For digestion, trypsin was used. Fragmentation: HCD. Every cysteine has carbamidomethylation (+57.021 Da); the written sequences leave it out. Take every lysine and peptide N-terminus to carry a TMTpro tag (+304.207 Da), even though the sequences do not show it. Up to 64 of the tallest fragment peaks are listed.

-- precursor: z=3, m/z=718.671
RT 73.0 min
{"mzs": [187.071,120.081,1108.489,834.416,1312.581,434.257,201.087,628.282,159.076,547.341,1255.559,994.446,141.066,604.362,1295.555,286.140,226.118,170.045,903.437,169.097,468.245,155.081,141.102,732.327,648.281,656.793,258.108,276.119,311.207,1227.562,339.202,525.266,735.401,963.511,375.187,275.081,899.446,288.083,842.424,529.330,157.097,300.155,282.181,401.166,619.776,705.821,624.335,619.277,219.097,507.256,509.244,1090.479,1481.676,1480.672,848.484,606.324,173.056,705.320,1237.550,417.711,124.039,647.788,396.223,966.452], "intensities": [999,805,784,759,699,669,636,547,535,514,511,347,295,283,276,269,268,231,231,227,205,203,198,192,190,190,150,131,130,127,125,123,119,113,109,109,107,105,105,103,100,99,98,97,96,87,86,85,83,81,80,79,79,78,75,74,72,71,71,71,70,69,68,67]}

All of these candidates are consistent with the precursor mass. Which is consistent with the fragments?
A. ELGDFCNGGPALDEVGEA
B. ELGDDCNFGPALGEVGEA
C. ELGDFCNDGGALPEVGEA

The answer is ELGDDCNFGPALGEVGEA, option B. Compare the matched b and y ions: 7 for A, 14 for B and 10 for C.

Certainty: very high, 99%
Identified fragments: internal GE 187.071 | F immonium 120.081 | b7 1108.489 | b5 834.416 | b9 1312.581 | b1 434.257 | y2-18 201.087 | internal GE-28 159.076 | b2 547.341 | b8 1255.559 | b6 994.446 | b3 604.362 | b9-17 1295.555 | internal LGD 286.140 | internal GPA 226.118 | internal PA 169.097 | internal PALGE 468.245 | internal GP 155.081 | internal PA-28 141.102 | y3-18 258.108 | y3 276.119 | a8 1227.562 | internal GPAL 339.202 | y4 375.187 | internal CN 275.081 | y10 899.446 | internal GDD 288.083 | y9 842.424 | b2-18 529.330 | internal VG 157.097 | internal LGE 300.155 | internal PAL 282.181 | internal LGDD 401.166 | y2 219.097 | b7-18 1090.479 | b11+i 1481.676 | b11 1480.672 | internal GD 173.056 | b8-18 1237.550 | a6 966.452